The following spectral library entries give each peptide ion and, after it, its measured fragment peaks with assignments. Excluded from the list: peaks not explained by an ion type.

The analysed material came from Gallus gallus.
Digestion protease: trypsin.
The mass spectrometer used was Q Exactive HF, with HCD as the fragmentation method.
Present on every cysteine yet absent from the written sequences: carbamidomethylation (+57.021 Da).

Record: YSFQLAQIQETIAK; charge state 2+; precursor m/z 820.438
120.081 100 F immonium
129.102 10 y1-H2O
130.086 6 y1-NH3
136.076 61 Y immonium
147.113 10 y1
200.103 5 int(AQ)
207.113 9 int(SF-CO)
214.156 5 int(QL-CO)
217.098 4 int(SF-H2O)
218.150 13 y2
223.108 12 a2
233.092 7 b2-H2O
235.108 13 int(SF)
242.150 7 int(QL)
251.103 14 b2
276.134 26 int(FQ)
313.187 7 int(QLA)
331.235 4 y3
363.167 11 int(SFQ)
380.160 11 b3-H2O
432.283 9 y4
526.230 6 b4
561.325 7 y5
672.355 4 y6-NH3
689.383 12 y6
802.468 12 y7
913.501 6 y8-NH3
930.526 12 y8
1001.562 28 y9
1114.645 17 y10
1225.670 4 y11-NH3
1242.708 5 y11
ID confidence: 99%

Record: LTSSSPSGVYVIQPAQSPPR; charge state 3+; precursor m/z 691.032
136.076 42 Y immonium
141.102 5 int(PA-CO)
169.097 5 int(PA)
175.119 6 y1
185.165 14 int(VI-CO)
187.144 9 a2
197.129 4 b2-H2O
213.160 9 int(VI)
215.139 11 b2
242.150 8 int(IQ)
297.156 4 int(QPA)
341.181 6 int(PSGV)
352.199 8 y3-NH3
369.225 11 y3
376.706 4 y7 2+
456.257 10 y4
504.245 5 int(PSGVY)
584.319 9 y5
603.314 6 int(PSGVYV)
655.353 10 y6
735.382 4 y7-NH3
752.405 100 y7
798.400 6 b9-H2O
816.410 9 b9
863.440 9 y8-NH3
880.465 24 y8
961.462 5 b10-H2O
979.474 8 b10
993.548 15 y9
1078.540 4 b11
1092.615 4 y10
1255.681 5 y11
ID confidence: 99%